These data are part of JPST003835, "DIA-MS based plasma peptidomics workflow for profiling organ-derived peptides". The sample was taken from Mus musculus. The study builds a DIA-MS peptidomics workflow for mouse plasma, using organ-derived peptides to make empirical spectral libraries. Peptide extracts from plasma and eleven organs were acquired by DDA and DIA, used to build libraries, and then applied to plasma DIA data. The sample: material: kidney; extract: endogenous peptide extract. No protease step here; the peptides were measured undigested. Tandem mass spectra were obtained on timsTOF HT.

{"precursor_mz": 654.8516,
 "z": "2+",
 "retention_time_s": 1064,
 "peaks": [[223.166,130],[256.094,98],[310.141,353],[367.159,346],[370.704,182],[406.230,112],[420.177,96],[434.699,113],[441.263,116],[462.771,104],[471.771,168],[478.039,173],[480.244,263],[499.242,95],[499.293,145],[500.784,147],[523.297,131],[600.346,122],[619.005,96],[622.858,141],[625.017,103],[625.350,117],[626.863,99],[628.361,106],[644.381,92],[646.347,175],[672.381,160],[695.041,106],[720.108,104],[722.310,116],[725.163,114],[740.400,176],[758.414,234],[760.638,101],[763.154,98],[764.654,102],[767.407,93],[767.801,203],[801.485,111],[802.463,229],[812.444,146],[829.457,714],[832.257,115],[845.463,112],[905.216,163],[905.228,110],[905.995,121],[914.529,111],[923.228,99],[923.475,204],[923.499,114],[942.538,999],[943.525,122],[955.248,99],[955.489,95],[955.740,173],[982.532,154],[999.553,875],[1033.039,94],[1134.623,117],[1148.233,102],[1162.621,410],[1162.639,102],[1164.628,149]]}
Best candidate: QRLTTASALGYQ (99%)
Modified residues: none | Chemical formula: C56H93N17O19 | Calculated monoisotopic mass: 1307.6834 Da | Precursor error: +4.0 ppm | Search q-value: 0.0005 | Neutral mass: 1307.689 Da | Order taken from the database: Q1-T4, A6-S7
Annotation: 310.14 [y2+] | 367.16 [y3+] | 370.70 [b7-H2O++] | 406.23 [b8-H2O++] | 462.77 [b9-H2O++] | 471.77 [b9++] | 480.24 [y4+] | 499.29 [b4+] | 600.35 [b5+] | 646.35 [precursor-NH3++] | 740.40 [b7-H2O+] | 758.41 [b7+] | 829.46 [b8+] | 942.54 [b9+] | 982.53 [b10-NH3+] | 999.55 [b10+] | 1134.62 [a11+] | 1162.62 [b11+]